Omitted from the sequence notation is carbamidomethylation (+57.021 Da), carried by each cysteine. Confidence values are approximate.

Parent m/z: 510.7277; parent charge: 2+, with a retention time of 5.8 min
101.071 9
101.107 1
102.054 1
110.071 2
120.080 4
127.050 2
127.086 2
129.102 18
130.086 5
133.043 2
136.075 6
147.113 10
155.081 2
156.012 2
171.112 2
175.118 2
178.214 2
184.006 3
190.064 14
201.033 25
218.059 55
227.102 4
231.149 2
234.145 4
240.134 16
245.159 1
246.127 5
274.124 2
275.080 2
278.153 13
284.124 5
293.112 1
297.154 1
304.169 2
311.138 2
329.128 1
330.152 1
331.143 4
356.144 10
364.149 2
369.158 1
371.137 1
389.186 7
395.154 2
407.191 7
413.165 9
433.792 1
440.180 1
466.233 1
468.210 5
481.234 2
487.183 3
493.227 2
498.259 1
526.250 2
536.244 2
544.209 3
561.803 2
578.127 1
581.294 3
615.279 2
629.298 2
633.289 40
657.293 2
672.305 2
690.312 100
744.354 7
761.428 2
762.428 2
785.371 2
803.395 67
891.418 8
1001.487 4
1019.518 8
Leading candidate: GCLGPEEMK, 0.99
Modified residues: only the fixed ones
Error: -0.7 ppm
Bonds covered: 6 of 8
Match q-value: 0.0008
Peaks accounted for: y1 (147.113), y2 (278.153), y3 (407.191), y5 (633.289), y6 (690.312), y7 (803.395), b2 (218.059), b3 (331.143), y1-18 (129.102), y1-17 (130.086), y3-18 (389.186), y5-18 (615.279), y6-18 (672.305), a2 (190.064), int(GP-28) (127.086), int(GP) (155.081), int(LG) (171.112), int(PE) (227.102), int(CL-28) (246.127), int(CL) (274.124), int(GPE) (284.124), int(PEE) (356.144), int(GPEE) (413.165), int(PEEM) (487.183), immonium K (101.107), immonium E (102.054), immonium C(cam) (133.043)

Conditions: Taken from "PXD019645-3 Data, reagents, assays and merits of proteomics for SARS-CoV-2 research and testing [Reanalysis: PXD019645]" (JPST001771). Recorded for this sample: material: cells. Protein digestion was performed with trypsin. The mass spectrometer was Orbitrap Fusion Lumos.